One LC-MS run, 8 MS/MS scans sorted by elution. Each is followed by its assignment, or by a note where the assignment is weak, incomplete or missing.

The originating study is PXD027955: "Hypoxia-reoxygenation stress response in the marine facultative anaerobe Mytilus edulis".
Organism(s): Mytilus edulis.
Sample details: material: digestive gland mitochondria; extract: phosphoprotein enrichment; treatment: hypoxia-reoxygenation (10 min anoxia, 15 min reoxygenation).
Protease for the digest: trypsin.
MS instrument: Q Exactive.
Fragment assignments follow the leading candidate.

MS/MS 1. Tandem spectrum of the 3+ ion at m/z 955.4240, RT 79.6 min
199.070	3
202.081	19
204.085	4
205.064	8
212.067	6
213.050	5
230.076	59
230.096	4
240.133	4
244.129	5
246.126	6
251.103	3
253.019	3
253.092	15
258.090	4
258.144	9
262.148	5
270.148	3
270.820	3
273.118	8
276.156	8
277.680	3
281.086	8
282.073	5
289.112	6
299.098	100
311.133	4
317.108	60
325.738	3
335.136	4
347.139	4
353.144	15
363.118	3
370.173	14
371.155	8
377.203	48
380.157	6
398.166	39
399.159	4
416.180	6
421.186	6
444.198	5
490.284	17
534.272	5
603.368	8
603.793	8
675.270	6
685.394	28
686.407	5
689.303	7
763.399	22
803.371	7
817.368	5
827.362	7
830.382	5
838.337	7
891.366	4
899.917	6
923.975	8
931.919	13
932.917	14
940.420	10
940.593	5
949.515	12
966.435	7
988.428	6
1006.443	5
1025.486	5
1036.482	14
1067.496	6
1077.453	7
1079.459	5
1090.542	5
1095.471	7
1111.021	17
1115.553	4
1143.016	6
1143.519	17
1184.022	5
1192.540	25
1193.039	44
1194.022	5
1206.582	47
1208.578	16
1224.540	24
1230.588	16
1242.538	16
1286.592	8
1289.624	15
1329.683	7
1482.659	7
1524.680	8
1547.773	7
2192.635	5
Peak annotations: 202.08 is a2, 212.07 is b2-H2O, 213.05 is b2-NH3, 230.08 is b2, 230.10 is int. PC(+57.02)-CO, 244.13 is int. DK, 251.10 is int. YS, 253.09 is int. HD, 258.09 is int. PC(+57.02), 258.14 is y2-H2O, 276.16 is y2, 289.11 is a3, 299.10 is b3-H2O, 317.11 is b3, 347.14 is int. C(+57.02)SV, 377.20 is y3, 398.17 is b4-H2O, 416.18 is b4, 490.28 is y4, 603.37 is y5, 603.79 is y10^2, 763.40 is y6, 931.92 is y15^2, 949.52 is y8, 1111.02 is y19-CH4SO^2, 1143.02 is y19^2, 1143.52 is y19^2 13C, 1192.54 is y20-CH4SO^2, 1193.04 is y20-CH4SO^2 13C, 1206.58 is y10, 1224.54 is y20^2, 1289.62 is y11-CH4SO, 1482.66 is y12
Plausible peptides:
1. DNSVYSTSFHDKEM(+15.99)PC(+57.02)SVC(+57.02)LITEK as its M+1 isotope [0.99]
PTMs: oxidation on M14, carbamidomethylation on C16 and carbamidomethylation on C19; Chemical formula: C120H187N31O44S3; Bond coverage: 13 of 23

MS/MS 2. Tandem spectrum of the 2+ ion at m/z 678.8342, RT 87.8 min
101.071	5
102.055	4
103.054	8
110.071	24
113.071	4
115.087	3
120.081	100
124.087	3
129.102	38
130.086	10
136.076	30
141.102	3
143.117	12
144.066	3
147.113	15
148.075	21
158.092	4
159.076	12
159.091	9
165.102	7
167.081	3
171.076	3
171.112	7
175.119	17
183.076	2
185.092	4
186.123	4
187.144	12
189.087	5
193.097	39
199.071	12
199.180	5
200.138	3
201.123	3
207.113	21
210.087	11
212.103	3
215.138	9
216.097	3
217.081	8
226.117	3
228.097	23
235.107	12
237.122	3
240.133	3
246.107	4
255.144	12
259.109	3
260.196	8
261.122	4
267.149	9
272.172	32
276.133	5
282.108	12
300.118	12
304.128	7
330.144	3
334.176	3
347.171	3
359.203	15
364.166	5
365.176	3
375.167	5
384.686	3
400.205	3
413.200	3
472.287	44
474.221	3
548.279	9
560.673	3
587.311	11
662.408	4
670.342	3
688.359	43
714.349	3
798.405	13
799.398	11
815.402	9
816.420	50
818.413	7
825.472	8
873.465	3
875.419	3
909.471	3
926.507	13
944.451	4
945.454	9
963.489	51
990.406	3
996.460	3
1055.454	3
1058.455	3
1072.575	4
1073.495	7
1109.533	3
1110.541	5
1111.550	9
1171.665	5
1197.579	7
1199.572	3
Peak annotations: 101.07 is imm(Q), 120.08 is imm(F), 158.09 is y1-NH3, 159.08 is b2, 167.08 is int. SP-H2O, 175.12 is y1, 185.09 is int. SP, 189.09 is int. TD-CO, 199.07 is int. TD-H2O, 201.12 is int. LS, 207.11 is int. SF-CO, 217.08 is int. TD, 228.10 is b3-H2O, 235.11 is int. SF, 246.11 is b3, 255.14 is y2-NH3, 272.17 is y2, 276.13 is int. FQ, 359.20 is y3, 375.17 is b4-H2O, 400.21 is y7-NH3^2, 413.20 is int. DLSP, 472.29 is y4, 587.31 is y5, 670.34 is y6-H2O, 688.36 is y6, 798.41 is y7-H2O, 799.40 is y7-NH3, 816.42 is y7, 963.49 is y8, 1110.54 is y9, 1111.55 is y9 13C, 1197.58 is y10
Plausible peptides:
1. ASSFFQTDLSPR as its M+1 isotope [0.99]
PTMs: none; Chemical formula: C60H90N16O20; Bond coverage: 10 of 11; Protein: MTMR10_11_12 (MEDL_19176, A0A8S3RDG2)

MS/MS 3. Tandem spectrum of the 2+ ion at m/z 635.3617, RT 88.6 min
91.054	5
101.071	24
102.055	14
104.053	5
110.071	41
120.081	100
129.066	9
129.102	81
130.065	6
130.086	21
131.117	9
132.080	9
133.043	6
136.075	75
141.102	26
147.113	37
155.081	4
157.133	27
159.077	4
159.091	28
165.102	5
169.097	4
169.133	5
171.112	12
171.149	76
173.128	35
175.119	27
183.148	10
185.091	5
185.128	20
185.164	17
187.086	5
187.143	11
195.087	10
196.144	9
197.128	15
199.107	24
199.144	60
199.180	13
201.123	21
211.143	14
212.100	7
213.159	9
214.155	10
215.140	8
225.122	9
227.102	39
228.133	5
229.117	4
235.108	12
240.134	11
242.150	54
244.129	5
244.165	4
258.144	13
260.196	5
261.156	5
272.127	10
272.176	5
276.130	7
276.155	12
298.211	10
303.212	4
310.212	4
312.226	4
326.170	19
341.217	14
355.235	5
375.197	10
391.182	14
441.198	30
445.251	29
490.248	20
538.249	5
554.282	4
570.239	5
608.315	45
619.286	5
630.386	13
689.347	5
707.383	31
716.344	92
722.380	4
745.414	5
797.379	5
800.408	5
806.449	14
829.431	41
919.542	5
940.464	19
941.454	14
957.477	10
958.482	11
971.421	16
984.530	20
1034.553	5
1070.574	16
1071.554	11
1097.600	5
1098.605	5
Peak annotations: 101.07 is imm(Q), 102.06 is imm(E), 129.10 is y1-H2O, 130.09 is y1-NH3, 147.11 is y1, 171.15 is a2, 199.14 is b2, 258.14 is y2-H2O, 276.16 is y2, 312.23 is b3, 326.17 is int. PEV, 341.22 is int. VIQ, 355.24 is int. IQL, 391.18 is y3, 441.20 is int. PEVD, 490.25 is y4, 570.24 is int. PEVDE, 619.29 is y5, 716.34 is y6, 829.43 is y7, 940.46 is y8-NH3, 957.48 is y8, 958.48 is y8 13C, 1070.57 is y9
Plausible peptides:
1. VVIQLPEVDEK as its M+1 isotope [0.99]
PTMs: none; Chemical formula: C57H97N13O19; Bond coverage: 9 of 10

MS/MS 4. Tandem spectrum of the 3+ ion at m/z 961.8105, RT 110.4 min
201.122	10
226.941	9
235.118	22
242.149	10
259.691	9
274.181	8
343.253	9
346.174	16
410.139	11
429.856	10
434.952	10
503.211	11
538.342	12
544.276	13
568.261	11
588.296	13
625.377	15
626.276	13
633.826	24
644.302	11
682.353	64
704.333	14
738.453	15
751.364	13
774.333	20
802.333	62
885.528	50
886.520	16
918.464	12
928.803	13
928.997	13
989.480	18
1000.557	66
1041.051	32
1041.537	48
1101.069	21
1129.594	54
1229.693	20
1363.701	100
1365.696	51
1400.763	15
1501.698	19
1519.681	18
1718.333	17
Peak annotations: 201.12 is int. LS, 235.12 is int. HP, 346.17 is int. PFT, 538.34 is y4, 625.38 is y5, 633.83 is y10^2, 682.35 is y11^2, 738.45 is y6, 751.36 is b14-H2O^2, 774.33 is a7, 802.33 is b7, 885.53 is y7, 1000.56 is y8, 1041.05 is y18^2, 1101.07 is y19-NH3^2, 1129.59 is y9, 1363.70 is y11, 1501.70 is b14-H2O, 1519.68 is b14
Plausible peptides:
1. LGDSEYHPFTLTSAPHEDFLSLHIR as its M+1 isotope [0.90]
PTMs: none; Chemical formula: C131H192N34O40; Bond coverage: 9 of 24; Protein: NAD(P)H oxidase (H2O2-forming) (MEDL_7909, A0A8S3QDP3)

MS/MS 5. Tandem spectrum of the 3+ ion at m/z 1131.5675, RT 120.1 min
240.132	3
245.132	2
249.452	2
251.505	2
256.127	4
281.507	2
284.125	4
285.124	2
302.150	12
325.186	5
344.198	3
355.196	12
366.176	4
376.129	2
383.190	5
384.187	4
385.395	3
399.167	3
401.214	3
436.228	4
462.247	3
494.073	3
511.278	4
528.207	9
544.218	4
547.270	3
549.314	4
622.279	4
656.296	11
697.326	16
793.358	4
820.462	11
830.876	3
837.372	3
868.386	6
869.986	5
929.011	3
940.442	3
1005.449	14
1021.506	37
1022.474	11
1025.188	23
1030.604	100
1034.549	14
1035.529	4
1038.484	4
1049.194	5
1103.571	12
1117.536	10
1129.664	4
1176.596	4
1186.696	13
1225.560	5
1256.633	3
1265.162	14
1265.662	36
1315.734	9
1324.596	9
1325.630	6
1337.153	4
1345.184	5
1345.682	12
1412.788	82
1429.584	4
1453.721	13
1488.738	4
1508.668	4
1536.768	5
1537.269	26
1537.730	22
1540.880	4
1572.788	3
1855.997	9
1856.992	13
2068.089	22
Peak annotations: 240.13 is int. APA, 256.13 is int. PAS, 284.13 is int. PEG, 302.15 is b3-H2O, 325.19 is int. PNI, 355.20 is int. EKP, 376.13 is int. SQC(+57.02), 383.19 is int. PEGV, 384.19 is int. PASQ, 399.17 is int. PDW, 436.23 is y4, 462.25 is int. PNIH, 528.21 is int. PDWE, 544.22 is int. PASQC(+57.02), 549.31 is y5, 820.46 is y8, 1030.60 is y10, 1034.55 is y19^2, 1129.66 is y11, 1186.70 is y12, 1256.63 is y23-NH3^2, 1265.16 is y23^2, 1265.66 is y23^2 13C, 1315.73 is y13, 1324.60 is b12, 1345.18 is y24^2, 1345.68 is y24^2 13C, 1412.79 is y14, 1536.77 is y28^2, 1537.27 is y28^2 13C, 1540.88 is y15, 1856.00 is y17, 1856.99 is y17 13C, 2068.09 is y19
Plausible peptides:
1. FTAPASQC(+57.02)PNIHPDWEKPEGVPISAIIFGGR as its M+1 isotope [0.60]
2. FTAPASQC(+57.02)PN(+0.98)IHPDWEKPEGVPISAIIFGGR [0.20]
3. FTAPASQ(+0.98)C(+57.02)PNIHPDWEKPEGVPISAIIFGGR [0.05]
The extra dalton could be deamidation or an isotope peak.
Protein: phosphoenolpyruvate carboxykinase (GTP) (MEDL_62370, A0A8S3UYT5)

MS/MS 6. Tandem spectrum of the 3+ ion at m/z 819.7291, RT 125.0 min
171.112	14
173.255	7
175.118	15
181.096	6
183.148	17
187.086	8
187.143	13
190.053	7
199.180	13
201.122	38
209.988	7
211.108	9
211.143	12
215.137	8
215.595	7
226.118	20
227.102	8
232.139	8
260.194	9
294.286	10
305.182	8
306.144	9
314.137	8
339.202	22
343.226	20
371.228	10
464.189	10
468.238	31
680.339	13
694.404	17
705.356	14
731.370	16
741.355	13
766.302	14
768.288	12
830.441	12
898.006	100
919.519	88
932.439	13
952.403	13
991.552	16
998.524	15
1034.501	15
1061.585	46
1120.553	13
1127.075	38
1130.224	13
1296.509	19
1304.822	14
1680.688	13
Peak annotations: 171.11 is b2, 305.18 is y3, 339.20 is y6-NH3^2, 468.24 is y4, 694.40 is y6, 766.30 is b7, 919.52 is y8, 1061.59 is y10, 1296.51 is b12
Plausible peptides:
1. IGC(+57.02)AC(+57.02)GFWGDTAVAAPQLIYGTK as its M+1 isotope [0.90]
PTMs: carbamidomethylation on C3 and carbamidomethylation on C5; Chemical formula: C110H166N28O32S2; Bond coverage: 8 of 22; Protein: Uncharacterized protein (MEDL_18128, A0A8S3RA81)

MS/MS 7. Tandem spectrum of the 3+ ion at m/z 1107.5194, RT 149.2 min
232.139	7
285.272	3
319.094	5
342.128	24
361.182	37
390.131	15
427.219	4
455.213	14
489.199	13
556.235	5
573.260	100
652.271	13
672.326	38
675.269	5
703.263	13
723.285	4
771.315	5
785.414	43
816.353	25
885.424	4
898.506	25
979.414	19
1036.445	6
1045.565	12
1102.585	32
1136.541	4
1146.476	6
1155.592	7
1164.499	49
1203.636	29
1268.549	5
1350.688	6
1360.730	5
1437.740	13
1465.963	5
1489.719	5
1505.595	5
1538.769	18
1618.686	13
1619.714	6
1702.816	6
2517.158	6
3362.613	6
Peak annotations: 232.14 is y2, 342.13 is int. PDE, 361.18 is y3, 455.21 is int. PDEI, 556.24 is y5-NH3, 573.26 is y5, 672.33 is y6, 675.27 is a6, 703.26 is b6, 785.41 is y7, 816.35 is b7, 898.51 is y8, 979.41 is b8, 1036.45 is b9, 1045.57 is y9, 1102.59 is y10, 1146.48 is b10-H2O, 1164.50 is b10, 1203.64 is y11, 1350.69 is y12, 1437.74 is y13, 1505.60 is b13, 1538.77 is y14, 1618.69 is b14, 2517.16 is b22-H2O
Plausible peptides:
1. AHTDDYLYGQPDEIYTSFTGFLLVPDEGR as its M+1 isotope [0.99]
PTMs: none; Chemical formula: C151H215N35O50; Bond coverage: 19 of 28; Protein: C1QL (MEDL_53441, A0A8S3UFZ3)

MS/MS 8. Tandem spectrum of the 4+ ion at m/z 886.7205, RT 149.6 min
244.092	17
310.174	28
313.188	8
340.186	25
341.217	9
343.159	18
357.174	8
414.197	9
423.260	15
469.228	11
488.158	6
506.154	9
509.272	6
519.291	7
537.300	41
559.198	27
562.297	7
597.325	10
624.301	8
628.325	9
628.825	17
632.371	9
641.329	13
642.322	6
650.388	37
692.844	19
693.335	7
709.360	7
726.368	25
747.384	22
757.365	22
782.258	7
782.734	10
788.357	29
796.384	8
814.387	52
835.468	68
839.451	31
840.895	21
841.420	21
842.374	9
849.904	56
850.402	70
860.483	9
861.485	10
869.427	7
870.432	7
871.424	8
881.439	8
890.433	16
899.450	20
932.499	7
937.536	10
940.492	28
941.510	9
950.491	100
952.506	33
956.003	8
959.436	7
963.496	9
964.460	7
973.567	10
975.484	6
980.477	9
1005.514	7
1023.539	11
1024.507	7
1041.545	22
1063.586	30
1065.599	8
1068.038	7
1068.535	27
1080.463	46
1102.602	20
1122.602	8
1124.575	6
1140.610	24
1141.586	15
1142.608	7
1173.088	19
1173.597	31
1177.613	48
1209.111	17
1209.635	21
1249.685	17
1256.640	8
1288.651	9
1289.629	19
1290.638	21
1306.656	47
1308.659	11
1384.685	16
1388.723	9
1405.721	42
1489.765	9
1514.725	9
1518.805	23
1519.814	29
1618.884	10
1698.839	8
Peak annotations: 310.17 is y2, 340.19 is int. IPE, 341.22 is int. INL, 343.16 is int. VEN, 357.17 is int. ENL, 414.20 is int. ENAV, 423.26 is y3, 469.23 is int. PEIE, 488.16 is int. DEEN, 519.29 is y4-H2O, 537.30 is y4, 597.33 is int. PEIEK, 650.39 is y5, 726.37 is int. PEIEKE, 835.47 is y7, 950.49 is y8, 1063.59 is y9, 1065.60 is b9, 1177.61 is y10, 1249.69 is b11-H2O, 1288.65 is y11-H2O, 1289.63 is y11-NH3, 1290.64 is y11-NH3 13C, 1306.66 is y11, 1405.72 is y12, 1518.81 is y13, 1519.81 is y13 13C
Plausible peptides:
1. LIPEIEKELTTVDEENAVIVENLDGQINLYK as its M+2 isotope [0.85]
PTMs: none; Chemical formula: C157H257N37O55; Bond coverage: 12 of 30; Protein: ATPeF0D (MEDL_6716, A0A8S3Q7P2)